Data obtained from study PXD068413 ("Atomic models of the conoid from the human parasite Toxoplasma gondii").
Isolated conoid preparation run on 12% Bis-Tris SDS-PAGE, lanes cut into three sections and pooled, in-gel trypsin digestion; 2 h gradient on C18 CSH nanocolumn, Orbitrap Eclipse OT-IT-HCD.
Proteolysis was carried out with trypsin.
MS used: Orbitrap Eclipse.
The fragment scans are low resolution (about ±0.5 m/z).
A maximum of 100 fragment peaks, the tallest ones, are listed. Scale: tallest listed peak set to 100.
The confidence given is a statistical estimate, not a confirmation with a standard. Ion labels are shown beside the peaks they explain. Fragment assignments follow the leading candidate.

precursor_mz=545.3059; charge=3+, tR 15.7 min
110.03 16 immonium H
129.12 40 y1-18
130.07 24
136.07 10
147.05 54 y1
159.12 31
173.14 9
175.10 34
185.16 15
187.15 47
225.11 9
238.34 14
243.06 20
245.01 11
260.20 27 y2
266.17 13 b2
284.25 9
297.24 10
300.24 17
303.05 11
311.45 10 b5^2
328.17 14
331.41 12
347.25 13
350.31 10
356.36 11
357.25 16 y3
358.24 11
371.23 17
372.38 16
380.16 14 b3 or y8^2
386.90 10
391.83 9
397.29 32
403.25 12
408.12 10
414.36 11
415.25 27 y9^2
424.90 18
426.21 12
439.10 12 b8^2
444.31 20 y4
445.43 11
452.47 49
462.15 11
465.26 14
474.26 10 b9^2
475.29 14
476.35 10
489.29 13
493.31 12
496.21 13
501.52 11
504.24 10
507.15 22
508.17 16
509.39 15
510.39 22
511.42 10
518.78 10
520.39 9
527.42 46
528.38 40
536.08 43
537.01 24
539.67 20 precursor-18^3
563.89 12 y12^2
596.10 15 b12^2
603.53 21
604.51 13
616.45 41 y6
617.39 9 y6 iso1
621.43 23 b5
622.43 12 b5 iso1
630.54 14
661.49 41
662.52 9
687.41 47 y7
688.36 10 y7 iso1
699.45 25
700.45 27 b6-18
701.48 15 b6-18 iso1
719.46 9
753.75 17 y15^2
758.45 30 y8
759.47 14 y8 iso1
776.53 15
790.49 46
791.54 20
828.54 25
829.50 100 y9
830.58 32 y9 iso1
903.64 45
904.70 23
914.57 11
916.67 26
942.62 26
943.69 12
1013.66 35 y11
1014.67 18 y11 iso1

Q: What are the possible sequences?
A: KHNKIPSAAAGDSPIK (confidence 99%)